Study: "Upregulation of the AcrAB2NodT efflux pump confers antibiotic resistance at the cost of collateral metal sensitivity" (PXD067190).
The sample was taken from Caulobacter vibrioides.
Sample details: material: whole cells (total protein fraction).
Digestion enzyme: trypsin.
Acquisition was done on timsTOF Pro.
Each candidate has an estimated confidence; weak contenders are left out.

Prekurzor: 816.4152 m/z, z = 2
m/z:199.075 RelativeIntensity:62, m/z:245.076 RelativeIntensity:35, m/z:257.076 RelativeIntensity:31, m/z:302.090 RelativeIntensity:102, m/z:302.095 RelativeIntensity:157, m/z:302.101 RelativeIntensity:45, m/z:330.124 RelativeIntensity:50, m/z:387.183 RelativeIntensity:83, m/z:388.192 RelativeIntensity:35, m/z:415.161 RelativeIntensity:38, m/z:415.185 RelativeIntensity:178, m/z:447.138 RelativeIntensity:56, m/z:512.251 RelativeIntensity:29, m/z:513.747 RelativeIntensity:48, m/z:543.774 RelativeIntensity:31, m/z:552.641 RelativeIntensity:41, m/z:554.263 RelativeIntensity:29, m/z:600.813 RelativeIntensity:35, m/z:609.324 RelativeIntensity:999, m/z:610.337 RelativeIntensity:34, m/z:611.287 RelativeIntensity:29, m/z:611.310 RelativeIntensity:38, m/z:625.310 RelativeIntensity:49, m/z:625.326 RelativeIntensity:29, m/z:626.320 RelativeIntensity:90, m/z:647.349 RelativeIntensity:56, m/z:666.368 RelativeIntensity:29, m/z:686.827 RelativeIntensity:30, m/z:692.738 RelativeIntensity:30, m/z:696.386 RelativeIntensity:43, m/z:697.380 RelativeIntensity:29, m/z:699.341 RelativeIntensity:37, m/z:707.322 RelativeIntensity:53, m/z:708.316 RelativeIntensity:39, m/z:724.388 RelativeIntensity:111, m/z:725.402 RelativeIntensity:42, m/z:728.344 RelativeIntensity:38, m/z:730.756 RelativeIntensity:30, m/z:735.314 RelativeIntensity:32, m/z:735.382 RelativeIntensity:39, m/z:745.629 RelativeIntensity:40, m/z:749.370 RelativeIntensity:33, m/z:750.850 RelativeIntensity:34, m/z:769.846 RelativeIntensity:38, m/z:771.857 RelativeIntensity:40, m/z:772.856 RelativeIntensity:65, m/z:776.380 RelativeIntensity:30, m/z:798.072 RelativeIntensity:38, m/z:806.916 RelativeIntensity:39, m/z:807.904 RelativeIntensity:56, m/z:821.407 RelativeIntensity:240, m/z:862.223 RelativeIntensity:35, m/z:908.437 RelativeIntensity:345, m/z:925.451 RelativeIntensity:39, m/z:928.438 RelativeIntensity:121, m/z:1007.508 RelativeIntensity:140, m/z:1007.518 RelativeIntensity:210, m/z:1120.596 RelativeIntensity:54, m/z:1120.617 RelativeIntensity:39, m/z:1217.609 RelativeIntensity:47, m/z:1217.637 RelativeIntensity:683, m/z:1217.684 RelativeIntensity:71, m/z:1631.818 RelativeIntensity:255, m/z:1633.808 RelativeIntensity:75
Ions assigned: y_7 (647.349), y_9 (821.407), y_10 (908.437), y_11 (1007.508), y_12 (1120.596), y_13 (1217.637), y_13++ (609.324), b_2 (245.076), b_3 (302.101), b_4 (415.185), b_6 (625.326), b_7 (724.388), y_13-NH3++ (600.813), prec-NH3++ (807.904), prec (1631.818)
Hits:
1. DEGIPIVSSSTGGVSAR (confidence 99%)
Cleavages seen: 8 of 16 | Organism: Caulobacter vibrioides | Precursor neutral mass: 1630.816 Da | Order taken from the database: D1-E2, T11-R17